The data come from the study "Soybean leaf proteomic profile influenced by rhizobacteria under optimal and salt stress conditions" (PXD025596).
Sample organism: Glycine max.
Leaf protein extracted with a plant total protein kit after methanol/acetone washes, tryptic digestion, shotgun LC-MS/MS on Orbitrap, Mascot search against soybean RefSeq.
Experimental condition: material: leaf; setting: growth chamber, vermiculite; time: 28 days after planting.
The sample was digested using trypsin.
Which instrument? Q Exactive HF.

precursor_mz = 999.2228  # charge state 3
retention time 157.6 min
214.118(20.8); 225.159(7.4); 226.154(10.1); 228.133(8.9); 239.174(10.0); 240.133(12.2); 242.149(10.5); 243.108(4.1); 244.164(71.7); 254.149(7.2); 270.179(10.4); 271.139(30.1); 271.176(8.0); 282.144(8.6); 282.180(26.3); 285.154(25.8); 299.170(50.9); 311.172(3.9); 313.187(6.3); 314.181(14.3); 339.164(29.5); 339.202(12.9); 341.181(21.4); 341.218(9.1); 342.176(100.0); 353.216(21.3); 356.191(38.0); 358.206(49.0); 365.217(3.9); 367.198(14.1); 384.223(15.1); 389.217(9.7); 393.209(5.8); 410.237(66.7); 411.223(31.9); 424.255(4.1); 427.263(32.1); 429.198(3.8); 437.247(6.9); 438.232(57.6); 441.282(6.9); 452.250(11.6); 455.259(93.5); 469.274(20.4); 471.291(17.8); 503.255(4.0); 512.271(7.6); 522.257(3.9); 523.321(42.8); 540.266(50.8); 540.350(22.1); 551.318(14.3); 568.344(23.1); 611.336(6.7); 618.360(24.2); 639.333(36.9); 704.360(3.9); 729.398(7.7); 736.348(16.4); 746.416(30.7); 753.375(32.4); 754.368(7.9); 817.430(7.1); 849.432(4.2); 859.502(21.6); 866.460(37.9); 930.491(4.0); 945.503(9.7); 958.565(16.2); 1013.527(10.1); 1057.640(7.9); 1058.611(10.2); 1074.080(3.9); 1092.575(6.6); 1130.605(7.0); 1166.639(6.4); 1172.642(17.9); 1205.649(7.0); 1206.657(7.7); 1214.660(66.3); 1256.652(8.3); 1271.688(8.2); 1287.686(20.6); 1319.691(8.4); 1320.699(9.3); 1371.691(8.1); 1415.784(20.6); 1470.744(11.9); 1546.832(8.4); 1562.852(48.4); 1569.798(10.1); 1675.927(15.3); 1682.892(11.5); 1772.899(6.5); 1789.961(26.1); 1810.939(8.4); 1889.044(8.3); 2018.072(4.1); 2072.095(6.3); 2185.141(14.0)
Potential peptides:
1. IGVNAIPAIEEVNIFKDDVVIQFLNPK - 0.99
Mods: none
Precursor mass error: +1.2 ppm
Matched intensity: 65%
Residues whose order the peaks leave open: I1-V3, P7-A8, P26-K27
Peak labels: 342.18 (int. GVNA), 455.26 (b5), 244.16 (y2), 1214.66 (y21^2), 438.23 (b5-17), 299.17 (int. NAI), 540.27 (int. PAIEE), 358.21 (y3), 1562.85 (y13), 639.33 (int. PAIEEV), 427.26 (a5), 411.22 (int. PAIE), 746.42 (y6), 271.14 (int. GVN), 282.18 (int. AIP), 1789.96 (y15), 285.15 (int. VNA), 618.36 (y5), 568.34 (b6), 540.35 (a6), 859.50 (y7), 341.18 (y3-17), 353.22 (int. AIPA), 1287.69 (y11), 1415.78 (y12), 1172.64 (y10), 471.29 (y4), 958.57 (y8), 1675.93 (y14), 384.22 (b4), 551.32 (b6-17), 367.20 (b4-17), 270.18 (b3), 226.15 (y2-18), 389.22 (int. IQF), 1320.70 (b13), 341.22 (int. VIQ), 1889.04 (y16), 1057.64 (y9), 1206.66 (b12), 729.40 (y6-17), 1205.65 (y21-18^2), 1130.61 (y19^2), 437.25 (b5-18), 2018.07 (y17), 503.26 (int. QFLN), 1074.08 (y18^2), 429.20 (int. DDVV)